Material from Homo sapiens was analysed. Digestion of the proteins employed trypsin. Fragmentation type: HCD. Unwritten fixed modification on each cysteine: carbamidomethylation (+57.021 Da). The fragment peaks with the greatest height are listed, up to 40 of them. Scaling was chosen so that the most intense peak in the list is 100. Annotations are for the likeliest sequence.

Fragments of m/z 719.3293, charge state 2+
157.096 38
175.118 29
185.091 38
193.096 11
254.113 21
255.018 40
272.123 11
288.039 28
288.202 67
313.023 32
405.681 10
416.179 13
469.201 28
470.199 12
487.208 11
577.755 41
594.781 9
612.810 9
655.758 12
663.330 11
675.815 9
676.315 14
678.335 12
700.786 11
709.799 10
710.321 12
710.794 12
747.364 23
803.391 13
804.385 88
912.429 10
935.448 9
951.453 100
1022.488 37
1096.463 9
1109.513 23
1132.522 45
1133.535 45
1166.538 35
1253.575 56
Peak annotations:
175.12: y1
288.20: y2
747.36: y6
804.39: y7
951.45: y8
1022.49: y9
1109.51: y10
1166.54: y11
1253.58: y12
675.82: y13++
185.09: b2
272.12: b3
416.18: b5
487.21: b6
254.11: b3-H2O
469.20: b6-H2O
157.10: a2
710.32: p-H2O++
676.32: y13++ 13C
Match: SPSGSAFGSQEN[+0.9840]LR (prob. 0.95)
Mods: deamidation on N12
Molecular formula: C59H92N18O24
Monoisotopic mass: 1436.6532 Da
Error: -6.4 ppm
Cleavages seen: 10 of 13
Protein match: Dedicator of cytokinesis protein 7 (DOCK7, Q96N67)
Organism: Homo sapiens
Measured neutral mass: 1436.644 Da